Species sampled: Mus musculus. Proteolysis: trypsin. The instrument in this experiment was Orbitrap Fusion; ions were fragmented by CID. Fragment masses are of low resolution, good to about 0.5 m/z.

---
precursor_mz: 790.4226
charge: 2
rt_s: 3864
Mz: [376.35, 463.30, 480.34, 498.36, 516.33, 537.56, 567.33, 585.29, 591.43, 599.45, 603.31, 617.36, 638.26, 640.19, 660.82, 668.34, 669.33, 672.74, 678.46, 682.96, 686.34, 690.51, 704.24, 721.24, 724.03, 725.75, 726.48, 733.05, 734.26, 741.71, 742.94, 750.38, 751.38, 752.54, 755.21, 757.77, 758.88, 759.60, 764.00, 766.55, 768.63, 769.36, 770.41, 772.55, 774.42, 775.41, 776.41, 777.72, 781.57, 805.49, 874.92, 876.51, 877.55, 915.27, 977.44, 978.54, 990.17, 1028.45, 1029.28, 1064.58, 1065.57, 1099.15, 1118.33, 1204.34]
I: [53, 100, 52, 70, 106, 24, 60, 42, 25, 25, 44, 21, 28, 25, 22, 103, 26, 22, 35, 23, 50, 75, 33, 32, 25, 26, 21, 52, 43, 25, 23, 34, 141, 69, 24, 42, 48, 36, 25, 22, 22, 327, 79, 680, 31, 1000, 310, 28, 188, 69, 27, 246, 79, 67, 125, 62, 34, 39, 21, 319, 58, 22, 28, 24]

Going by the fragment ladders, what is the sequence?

Precursor record: m/z 790.4226 | charge 2+ | neutral mass 1578.831 Da.

Beginning at water plus a proton (19.018), read the y ions from the C-terminus:
y1 376.35: +357.33 = K(+229.16)
y2 463.30: +86.95 = S
y3 591.43: +128.13 = Q
y4 678.46: +87.03 = S
y5 775.41: +96.95 = P
y6 876.51: +101.10 = T
y7 977.44: +100.93 = T
y8 1064.58: +87.14 = S
Last y ion to whole peptide (MH+): 515.26 = a gap that this step does not resolve

b series, N-terminal end first, starting from the mass of a proton (1.007):
b? 516.33: +515.32 = a gap that this step does not resolve
b? 603.31: +86.98 = S
b? 704.24: +100.93 = T
b? 805.49: +101.25 = T

Combined: [515.32]STTPSQSK(tmt). These steps give only the mass of each gap.

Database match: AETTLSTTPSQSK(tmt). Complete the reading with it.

AETTL weighs 515.259, for the gap of 515.32.
Its calculated mass is 1578.830 Da, and the precursor gives 1578.831.

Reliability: 99%
Assigned peaks:
| m/z | ion |
|---|---|
| 376.35 | y1 |
| 463.30 | y2 |
| 498.36 | b5-H2O |
| 516.33 | b5 |
| 585.29 | b6-H2O |
| 591.43 | y3 |
| 603.31 | b6 |
| 678.46 | y4 |
| 686.34 | b7-H2O |
| 704.24 | b7 |
| 775.41 | y5 |
| 776.41 | y5 13C |
| 781.57 | precursor-H2O^2 |
| 805.49 | b8 |
| 876.51 | y6 |
| 877.55 | y6 13C |
| 977.44 | y7 |
| 978.54 | y7 13C |
| 1064.58 | y8 |
| 1065.57 | y8 13C |